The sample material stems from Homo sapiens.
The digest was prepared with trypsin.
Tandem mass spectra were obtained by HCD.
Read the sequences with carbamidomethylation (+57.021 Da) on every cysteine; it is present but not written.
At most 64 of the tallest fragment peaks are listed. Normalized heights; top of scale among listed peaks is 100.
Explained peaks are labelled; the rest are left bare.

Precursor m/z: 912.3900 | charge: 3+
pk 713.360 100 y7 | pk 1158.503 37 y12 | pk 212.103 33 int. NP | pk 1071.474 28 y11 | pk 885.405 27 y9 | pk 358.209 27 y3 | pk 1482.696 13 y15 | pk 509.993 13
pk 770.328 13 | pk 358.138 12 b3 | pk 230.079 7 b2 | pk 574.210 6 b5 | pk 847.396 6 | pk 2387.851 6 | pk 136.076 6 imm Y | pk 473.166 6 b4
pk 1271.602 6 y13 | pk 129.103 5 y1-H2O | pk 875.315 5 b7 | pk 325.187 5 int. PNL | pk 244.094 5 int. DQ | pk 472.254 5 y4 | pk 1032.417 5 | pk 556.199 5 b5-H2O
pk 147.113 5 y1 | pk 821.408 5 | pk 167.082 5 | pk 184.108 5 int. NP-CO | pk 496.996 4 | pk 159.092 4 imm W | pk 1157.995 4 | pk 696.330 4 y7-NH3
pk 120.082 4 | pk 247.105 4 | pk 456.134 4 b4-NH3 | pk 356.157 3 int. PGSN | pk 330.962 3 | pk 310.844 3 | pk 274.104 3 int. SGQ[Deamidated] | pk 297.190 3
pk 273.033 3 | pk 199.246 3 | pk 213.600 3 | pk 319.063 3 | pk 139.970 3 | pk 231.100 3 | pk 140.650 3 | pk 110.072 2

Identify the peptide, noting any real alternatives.
NDQDTWDYTNPNLSGQ[Deamidated]GDPGSNPNK
How sure: confident, 99%